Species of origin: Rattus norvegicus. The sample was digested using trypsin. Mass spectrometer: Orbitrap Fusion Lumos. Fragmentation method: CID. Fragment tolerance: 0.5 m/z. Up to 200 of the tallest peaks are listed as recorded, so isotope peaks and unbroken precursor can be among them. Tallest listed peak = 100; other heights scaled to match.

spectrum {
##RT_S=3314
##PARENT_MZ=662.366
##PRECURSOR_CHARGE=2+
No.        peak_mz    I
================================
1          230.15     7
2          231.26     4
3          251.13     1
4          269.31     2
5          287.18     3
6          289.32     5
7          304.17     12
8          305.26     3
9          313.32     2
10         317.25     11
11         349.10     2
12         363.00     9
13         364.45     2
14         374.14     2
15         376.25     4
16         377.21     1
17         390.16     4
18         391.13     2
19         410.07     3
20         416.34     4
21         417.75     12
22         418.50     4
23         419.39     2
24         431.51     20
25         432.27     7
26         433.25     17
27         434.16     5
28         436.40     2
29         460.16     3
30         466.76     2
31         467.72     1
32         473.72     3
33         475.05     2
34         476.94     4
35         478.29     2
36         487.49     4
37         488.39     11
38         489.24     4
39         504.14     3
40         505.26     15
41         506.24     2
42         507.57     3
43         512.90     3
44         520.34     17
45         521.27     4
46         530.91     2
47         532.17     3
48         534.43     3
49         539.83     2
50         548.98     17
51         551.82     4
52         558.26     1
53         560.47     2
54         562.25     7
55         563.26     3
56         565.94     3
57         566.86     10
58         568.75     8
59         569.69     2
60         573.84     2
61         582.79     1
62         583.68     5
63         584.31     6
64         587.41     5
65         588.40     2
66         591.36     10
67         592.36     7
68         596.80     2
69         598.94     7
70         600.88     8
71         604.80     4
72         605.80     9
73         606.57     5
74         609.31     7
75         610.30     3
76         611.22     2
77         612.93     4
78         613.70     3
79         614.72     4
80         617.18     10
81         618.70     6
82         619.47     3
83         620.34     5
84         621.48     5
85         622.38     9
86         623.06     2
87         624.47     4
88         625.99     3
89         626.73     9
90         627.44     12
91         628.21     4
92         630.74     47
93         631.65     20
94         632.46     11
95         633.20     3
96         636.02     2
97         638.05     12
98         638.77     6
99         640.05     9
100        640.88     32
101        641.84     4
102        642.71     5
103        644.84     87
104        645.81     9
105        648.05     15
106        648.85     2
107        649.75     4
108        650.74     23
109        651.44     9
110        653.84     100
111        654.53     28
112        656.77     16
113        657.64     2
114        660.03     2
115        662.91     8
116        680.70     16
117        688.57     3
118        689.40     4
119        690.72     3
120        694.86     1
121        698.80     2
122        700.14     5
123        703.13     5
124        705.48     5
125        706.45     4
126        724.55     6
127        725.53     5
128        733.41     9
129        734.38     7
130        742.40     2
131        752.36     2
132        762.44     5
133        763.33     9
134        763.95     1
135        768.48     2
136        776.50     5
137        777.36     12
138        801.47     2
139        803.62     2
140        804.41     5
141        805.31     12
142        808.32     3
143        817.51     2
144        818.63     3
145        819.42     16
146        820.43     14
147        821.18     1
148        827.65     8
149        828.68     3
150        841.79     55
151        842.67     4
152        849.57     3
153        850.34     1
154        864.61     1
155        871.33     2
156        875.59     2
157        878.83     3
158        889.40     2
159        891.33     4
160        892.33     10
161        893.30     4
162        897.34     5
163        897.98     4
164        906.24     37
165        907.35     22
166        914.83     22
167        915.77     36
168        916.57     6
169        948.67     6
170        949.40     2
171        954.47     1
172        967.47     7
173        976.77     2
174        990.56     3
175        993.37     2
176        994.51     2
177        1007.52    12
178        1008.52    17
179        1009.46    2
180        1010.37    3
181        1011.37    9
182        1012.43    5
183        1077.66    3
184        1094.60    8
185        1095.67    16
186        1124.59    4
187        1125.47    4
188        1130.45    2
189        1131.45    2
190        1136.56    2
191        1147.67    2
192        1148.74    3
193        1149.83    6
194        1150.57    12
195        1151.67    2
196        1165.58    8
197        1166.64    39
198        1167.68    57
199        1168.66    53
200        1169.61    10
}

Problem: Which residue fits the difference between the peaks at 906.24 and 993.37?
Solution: The step is 87.13; serine (S) has residue mass 87.03 and matches it.

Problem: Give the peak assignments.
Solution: y9 (906.24), y9 iso1 (907.35), y2 (433.25), y8 (819.42), b3 (505.26), y4 (591.36), b7 (733.41), b4 (562.25), y2 iso1 (434.16), a2 (390.16), b9 (891.33), y1 (376.25), b4 iso1 (563.26), b3 iso1 (506.24), y10 (993.37)

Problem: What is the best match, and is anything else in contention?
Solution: [TMT6plex]-TSSGGGGGTGK[TMT6plex] (prob. 98%)

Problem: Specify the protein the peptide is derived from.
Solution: ERC protein 2 (Erc2, Q8K3M6), residues 32 to 42 (other genes whose proteins hold it: 2).

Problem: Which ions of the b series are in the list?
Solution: b3, b4, b7 and b9.